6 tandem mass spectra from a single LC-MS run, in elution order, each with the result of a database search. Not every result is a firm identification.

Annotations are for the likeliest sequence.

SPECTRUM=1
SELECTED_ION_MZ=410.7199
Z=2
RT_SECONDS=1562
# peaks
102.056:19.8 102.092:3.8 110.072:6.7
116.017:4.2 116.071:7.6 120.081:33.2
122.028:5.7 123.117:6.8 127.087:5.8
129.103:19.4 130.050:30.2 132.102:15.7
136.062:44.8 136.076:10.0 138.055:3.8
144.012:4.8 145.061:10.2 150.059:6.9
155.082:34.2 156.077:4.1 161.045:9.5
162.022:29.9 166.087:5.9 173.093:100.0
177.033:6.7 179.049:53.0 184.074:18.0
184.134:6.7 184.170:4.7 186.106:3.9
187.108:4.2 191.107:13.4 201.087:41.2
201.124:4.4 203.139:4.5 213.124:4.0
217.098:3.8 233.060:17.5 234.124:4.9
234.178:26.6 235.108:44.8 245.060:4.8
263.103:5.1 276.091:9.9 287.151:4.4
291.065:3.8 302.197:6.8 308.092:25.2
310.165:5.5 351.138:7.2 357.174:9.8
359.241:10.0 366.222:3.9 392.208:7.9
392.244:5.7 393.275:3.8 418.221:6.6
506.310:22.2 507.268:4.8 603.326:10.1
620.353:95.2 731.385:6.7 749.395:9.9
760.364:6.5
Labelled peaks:
132.102,y1 +L
203.139,y2 +A
359.241,y3 +R
506.310,y4 +F
620.353,y5 +N
749.395,y6 +E
201.087,b2 +AE
603.326,y5-NH3
731.385,y6-H2O
173.093,a2
418.221,NFR internal
102.056,imm E
120.081,imm F
Candidate: AENFRAL (0.90)
Calculated monoisotopic mass: 819.4239 Da
Bonds covered: 6 of 6
Order taken from the database: none

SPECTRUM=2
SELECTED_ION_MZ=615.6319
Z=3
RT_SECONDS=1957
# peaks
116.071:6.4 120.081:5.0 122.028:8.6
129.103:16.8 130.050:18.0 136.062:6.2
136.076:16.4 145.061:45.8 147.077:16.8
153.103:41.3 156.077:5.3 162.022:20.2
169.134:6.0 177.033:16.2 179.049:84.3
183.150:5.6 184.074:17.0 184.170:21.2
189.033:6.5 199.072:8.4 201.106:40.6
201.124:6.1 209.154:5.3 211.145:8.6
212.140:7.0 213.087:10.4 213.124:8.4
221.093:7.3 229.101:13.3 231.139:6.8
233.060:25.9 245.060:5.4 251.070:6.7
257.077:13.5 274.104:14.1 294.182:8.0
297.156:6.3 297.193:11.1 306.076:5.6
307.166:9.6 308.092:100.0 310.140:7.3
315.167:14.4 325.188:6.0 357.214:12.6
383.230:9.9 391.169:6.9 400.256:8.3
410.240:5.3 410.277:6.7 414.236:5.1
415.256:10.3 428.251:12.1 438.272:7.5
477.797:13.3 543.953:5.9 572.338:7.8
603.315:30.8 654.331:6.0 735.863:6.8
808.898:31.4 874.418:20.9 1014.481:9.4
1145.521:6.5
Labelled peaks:
147.077,y2 +GA
310.140,y3 +Y
603.315,y6 +PPV
808.898,y15 2+
874.418,y16 2+ +M
229.101,b2 +PM
201.106,a2
136.076,imm Y
Candidate: PMGQMRPDNSKPPVYGA (0.90)
Calculated monoisotopic mass: 1843.8709 Da
Bonds covered: 5 of 16
Order taken from the database: G3-K11, P12-V14, G16-A17

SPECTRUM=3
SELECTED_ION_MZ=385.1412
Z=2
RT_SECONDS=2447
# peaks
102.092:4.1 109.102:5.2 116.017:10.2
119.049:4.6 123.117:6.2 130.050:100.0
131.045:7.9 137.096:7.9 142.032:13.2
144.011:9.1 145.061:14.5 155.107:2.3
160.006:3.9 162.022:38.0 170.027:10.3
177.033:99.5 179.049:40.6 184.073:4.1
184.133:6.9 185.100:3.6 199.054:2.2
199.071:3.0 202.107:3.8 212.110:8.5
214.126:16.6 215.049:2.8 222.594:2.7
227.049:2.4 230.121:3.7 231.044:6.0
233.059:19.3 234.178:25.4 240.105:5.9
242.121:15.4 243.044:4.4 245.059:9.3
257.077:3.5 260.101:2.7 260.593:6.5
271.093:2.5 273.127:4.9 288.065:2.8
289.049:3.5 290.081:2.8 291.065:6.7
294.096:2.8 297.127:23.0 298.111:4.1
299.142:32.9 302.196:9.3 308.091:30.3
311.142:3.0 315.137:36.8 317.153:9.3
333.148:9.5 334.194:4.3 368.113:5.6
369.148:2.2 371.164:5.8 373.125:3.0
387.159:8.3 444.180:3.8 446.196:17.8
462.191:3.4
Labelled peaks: none made
Candidate: unknown

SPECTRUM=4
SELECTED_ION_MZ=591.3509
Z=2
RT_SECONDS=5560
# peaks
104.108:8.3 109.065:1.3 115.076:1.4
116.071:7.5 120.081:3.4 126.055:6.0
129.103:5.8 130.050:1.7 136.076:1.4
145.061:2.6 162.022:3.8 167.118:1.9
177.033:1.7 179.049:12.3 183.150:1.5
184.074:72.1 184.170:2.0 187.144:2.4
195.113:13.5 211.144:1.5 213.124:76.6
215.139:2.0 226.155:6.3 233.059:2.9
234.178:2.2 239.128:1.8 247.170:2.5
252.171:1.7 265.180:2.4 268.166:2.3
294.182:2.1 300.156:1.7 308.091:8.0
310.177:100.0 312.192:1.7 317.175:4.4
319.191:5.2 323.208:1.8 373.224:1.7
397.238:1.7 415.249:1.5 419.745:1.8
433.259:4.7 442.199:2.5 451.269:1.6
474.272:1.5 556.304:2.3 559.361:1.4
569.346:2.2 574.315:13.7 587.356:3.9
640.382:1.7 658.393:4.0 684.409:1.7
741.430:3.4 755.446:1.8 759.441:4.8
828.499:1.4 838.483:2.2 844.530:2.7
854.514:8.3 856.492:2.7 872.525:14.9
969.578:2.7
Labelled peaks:
116.071,y1 +P
213.124,y2 +P
310.177,y3 +P
226.155,b2 +PK
373.224,b3 +F
474.272,b4 +T
587.356,b5 +I
294.182,b5 2+
658.393,b6 +A
759.441,b7 +T
872.525,b8 +L
969.578,b9 +P
195.113,y2-H2O
569.346,b5-H2O
640.382,b6-H2O
741.430,b7-H2O
854.514,b8-H2O
559.361,a5
844.530,a8
183.150,LP-CO internal
187.144,TI-CO internal
211.144,LP internal
215.139,TI internal
312.192,TLP internal
120.081,imm F
Candidate: PKFTIATLPPP (0.99)
Calculated monoisotopic mass: 1180.6856 Da
Bonds covered: 9 of 10
Order taken from the database: P1-K2

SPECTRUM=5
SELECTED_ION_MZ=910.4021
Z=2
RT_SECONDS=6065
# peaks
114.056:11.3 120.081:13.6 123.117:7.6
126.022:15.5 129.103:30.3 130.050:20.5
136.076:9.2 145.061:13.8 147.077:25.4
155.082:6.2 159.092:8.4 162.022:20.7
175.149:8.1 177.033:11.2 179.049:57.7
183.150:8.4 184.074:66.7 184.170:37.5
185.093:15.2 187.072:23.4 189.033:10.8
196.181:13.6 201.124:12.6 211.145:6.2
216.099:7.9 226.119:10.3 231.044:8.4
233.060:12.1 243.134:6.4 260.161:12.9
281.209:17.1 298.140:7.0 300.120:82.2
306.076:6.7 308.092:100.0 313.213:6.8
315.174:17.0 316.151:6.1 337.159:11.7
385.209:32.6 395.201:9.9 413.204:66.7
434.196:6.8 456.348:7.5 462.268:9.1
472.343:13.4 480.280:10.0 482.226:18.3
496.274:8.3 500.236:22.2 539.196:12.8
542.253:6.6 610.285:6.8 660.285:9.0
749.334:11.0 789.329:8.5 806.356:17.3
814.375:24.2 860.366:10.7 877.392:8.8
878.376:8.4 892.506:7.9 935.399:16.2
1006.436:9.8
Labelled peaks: none made
Candidate: unidentified

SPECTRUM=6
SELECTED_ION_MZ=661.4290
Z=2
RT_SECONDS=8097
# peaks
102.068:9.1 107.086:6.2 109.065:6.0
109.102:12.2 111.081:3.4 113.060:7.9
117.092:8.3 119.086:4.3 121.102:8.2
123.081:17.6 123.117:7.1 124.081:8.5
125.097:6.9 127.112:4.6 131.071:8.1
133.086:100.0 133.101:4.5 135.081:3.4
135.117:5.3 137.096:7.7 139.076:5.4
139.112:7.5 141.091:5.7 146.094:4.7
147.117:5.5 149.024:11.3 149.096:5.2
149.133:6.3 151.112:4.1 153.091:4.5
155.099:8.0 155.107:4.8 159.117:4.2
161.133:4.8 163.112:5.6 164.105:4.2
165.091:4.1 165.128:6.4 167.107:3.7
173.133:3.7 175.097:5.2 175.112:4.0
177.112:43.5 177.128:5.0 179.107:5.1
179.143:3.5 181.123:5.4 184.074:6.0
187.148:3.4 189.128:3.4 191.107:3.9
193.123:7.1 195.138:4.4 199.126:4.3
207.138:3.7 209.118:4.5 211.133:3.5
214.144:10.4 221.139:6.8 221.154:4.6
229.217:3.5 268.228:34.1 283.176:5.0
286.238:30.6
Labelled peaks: none made
Candidate: unidentified

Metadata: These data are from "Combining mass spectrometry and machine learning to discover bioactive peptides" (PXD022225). This one is from Mus musculus. Sample details: material: liver; strain: C57BL/KS; genotype: Lepr db/+; health: lean control; time: age 15 weeks. The spectra come from peptides that were not subjected to protease digestion. Acquired with HCD fragmentation.